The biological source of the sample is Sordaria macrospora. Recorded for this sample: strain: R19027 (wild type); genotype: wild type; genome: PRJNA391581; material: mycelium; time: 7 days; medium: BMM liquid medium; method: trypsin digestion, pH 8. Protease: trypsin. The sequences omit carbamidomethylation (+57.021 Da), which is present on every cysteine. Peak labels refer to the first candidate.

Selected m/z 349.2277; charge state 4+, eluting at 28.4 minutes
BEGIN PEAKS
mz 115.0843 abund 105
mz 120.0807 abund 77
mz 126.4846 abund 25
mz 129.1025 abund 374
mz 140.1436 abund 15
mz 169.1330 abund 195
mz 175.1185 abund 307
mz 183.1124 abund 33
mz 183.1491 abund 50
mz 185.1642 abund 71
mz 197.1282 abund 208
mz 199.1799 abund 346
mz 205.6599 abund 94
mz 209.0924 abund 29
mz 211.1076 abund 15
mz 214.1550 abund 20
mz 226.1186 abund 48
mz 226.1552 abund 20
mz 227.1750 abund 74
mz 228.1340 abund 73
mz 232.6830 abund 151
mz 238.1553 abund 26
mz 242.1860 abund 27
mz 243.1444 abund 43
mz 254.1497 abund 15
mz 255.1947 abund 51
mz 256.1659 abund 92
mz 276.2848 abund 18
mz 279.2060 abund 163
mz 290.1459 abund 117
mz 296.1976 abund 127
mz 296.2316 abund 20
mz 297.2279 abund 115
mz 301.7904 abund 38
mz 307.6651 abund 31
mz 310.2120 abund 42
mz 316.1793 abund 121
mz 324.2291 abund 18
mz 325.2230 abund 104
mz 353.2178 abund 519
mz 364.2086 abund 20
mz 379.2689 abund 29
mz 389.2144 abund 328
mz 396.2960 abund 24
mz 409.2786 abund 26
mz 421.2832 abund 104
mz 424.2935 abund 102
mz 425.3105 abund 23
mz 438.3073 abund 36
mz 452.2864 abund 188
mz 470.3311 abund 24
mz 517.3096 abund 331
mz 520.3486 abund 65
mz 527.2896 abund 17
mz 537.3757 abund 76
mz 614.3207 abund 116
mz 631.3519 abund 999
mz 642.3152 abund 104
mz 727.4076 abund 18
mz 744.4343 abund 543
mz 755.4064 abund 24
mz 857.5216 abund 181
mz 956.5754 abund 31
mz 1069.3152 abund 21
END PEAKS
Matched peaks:
m/z 175.1185: y1 +R
m/z 290.1459: y2 +D
m/z 389.2144: y3 +V
m/z 517.3096: y4 +K
m/z 631.3519: y5 +N
m/z 316.1793: y5 2+
m/z 744.4343: y6 +I
m/z 857.5216: y7 +I
m/z 242.1860: b2 +IK
m/z 438.3073: b4 +PV
m/z 537.3757: b5 +V
m/z 614.3207: y5-NH3
m/z 307.6651: y5-NH3 2+
m/z 727.4076: y6-NH3
m/z 364.2086: y6-NH3 2+
m/z 421.2832: b4-NH3
m/z 520.3486: b5-NH3
m/z 169.1330: int PV-CO
m/z 197.1282: int PV
m/z 199.1799: int II-CO
m/z 226.1552: int KP
m/z 227.1750: int II
m/z 228.1340: int IN
m/z 243.1444: int NK
m/z 296.1976: int PVV
m/z 325.2230: int KPV
m/z 409.2786: int PVVI
m/z 424.2935: int KPVV
m/z 425.3105: int VVII
ID: IKPVVIINKVDR, near certain
Elemental formula: C64H116N18O16; Precursor mass error: +0.0 ppm; Intensity explained: 64%; Cleavages seen: 9 of 11; From protein: Elongation factor 2 (SMACR_00852, A0A8S9A7J5); Protein's organism: Sordaria macrospora; Neutral mass: 1392.882 Da